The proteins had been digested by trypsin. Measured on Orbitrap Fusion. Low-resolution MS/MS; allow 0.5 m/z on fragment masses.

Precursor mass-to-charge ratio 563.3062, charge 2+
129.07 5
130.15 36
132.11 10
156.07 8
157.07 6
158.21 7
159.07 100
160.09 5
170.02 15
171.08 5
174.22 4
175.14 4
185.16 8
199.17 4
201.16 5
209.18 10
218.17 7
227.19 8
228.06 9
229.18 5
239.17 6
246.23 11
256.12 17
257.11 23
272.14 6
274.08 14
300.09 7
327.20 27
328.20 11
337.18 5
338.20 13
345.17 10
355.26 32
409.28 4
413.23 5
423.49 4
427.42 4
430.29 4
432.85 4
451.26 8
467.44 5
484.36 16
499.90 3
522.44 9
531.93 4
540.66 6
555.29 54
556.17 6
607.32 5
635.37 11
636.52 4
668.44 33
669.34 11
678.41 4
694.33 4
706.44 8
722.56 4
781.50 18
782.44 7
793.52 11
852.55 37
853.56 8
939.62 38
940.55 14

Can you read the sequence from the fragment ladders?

The precursor ion at m/z 563.3062 carries charge 2+, so its neutral mass is 1124.598 Da.

y series | from C-terminus | start H2O + H+ (19.018):
y2 218.17: +199.15 = possibly A + K/Q
y3 355.26: +137.09 = H
y4 484.36: +129.10 = E
y5 555.29: +70.93 = A
y6 668.44: +113.15 = L/I
y7 781.50: +113.06 = L/I
y8 852.55: +71.05 = A
y9 939.62: +87.07 = S
Gap between the last y ion and the whole peptide (MH+): 185.99 = W

b ions: N-terminus first, starting mass one proton (1.007):
b2 274.08: +273.07 = possibly C(+57.02) + L/I, or S + W
b3 345.17: +71.09 = A

The steps fix WSALLAEH<gap 199.15>, where a mass stands for residues that they leave open. I and L are not distinguished.

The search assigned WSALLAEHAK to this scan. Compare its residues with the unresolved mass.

Gap 199.15 -> AK (199.132)
Peptide mass: 1124.598 Da (calculated).

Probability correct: 99%
Peak annotations: y1-H2O = 129.07 | y1-NH3 = 130.15 | y2-NH3 = 201.16 | y2 = 218.17 | a2 = 246.23 | b2-H2O = 256.12 | b2-NH3 = 257.11 | b2 = 274.08 | b3-H2O = 327.20 | y3-H2O = 337.18 | y3-NH3 = 338.20 | b3 = 345.17 | y3 = 355.26 | a4 = 430.29 | y4 = 484.36 | y5 = 555.29 | y5+i = 556.17 | y6 = 668.44 | y6+i = 669.34 | y7 = 781.50 | y7+i = 782.44 | y8 = 852.55 | y8+i = 853.56 | y9 = 939.62 | y9+i = 940.55